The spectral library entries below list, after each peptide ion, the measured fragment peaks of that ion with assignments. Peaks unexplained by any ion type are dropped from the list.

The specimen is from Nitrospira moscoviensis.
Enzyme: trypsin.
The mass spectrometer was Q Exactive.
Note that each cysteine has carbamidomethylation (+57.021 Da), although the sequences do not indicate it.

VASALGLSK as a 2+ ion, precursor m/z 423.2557
72.08 999 Imm-V
84.08 94 Imm-K-NH3
86.10 377 Imm-L/I
129.10 145 y1-H2O
143.12 414 a2
147.11 74 y1
171.11 183 b2
234.14 118 y2
329.18 62 b4
404.25 95 y4
517.33 63 y5
675.39 95 y7
746.44 68 y8
Match confidence: 0.99